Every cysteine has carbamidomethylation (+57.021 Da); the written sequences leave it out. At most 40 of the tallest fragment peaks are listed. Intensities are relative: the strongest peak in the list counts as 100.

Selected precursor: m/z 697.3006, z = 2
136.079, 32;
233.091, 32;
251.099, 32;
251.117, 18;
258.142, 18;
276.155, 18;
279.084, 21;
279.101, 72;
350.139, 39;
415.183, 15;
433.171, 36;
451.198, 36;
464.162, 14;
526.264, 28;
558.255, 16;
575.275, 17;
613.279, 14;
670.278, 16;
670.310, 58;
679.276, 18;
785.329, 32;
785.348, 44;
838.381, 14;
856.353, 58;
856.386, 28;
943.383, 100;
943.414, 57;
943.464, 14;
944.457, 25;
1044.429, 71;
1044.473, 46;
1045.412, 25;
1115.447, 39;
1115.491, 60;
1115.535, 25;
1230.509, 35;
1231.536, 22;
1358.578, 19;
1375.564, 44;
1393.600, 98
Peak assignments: y2 +EK (276.155), y5 +SSY (613.279), y6 +G (670.310), y7 +D (785.329), y8 +A (856.353), y9 +S (943.414), y10 +T (1044.429), y11 +A (1115.491), y11^2+ (558.255), y12 +D (1230.509), b2 +YD (279.101), b3 +A (350.139), y2-H2O (258.142), b4-H2O (433.171), a2 (251.099)
Putative IDs:
  YDATSADGSSYEK, 99%
Precursor mass error: +13.3 ppm
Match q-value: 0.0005
Neutral mass: 1392.587 Da
Stretches of unproven order: S9-Y11, E12-K13

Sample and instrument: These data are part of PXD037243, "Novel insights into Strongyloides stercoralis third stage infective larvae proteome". The material is from Strongyloides stercoralis. Sample conditions: material: infective third-stage larvae (iL3); time: 3 days agar plate culture; extract: RapiGest SF in TEAB lysate, tryptic digest. Digestion enzyme: trypsin. Note that the instrument was TripleTOF 5600.